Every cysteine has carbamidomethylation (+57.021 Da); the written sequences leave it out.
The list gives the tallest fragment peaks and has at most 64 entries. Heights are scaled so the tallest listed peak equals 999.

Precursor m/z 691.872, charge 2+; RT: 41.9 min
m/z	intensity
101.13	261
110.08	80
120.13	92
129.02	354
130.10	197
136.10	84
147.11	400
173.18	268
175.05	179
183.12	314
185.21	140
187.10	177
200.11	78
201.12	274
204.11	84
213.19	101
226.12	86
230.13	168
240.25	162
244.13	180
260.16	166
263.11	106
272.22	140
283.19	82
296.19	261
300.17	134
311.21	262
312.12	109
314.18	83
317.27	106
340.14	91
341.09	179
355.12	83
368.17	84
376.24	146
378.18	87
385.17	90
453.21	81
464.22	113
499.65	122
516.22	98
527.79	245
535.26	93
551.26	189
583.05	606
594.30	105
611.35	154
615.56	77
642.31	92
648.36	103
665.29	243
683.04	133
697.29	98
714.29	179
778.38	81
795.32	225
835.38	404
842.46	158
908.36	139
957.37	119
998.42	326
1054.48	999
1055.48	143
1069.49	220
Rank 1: VTQPDKYSGFLK (99%)
Formula: C64H99N15O19; Matched intensity: 41%; Cleavages seen: 10 of 11; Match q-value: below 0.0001; Observed mass: 1381.729 Da
Assignments:
y1 147.11
y2 260.16
y4 464.22
y5 551.26
y6 714.29
y7 842.46
y8 957.37
y9 1054.48
y9^2+ 527.79
y11^2+ 642.31
b2 201.12
y1-H2O 129.02
y6-NH3 697.29
b2-H2O 183.12
b3-H2O 311.21
a2 173.18
precursor-H2O^2+ 683.04
Imm-F 120.13
Imm-Y 136.10
y9 isotope 1055.48

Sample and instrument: Taxonomy: Salmonella phage SPN3US. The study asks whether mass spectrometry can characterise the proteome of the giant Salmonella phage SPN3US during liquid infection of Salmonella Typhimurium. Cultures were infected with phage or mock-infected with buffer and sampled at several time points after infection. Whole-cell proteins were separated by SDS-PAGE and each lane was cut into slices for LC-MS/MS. Conditions of this sample: material: cells; medium: M9CA medium with glucose. For digestion, trypsin was used. Note that the instrument was Orbitrap Fusion Lumos. Fragment tolerance: 0.5 m/z.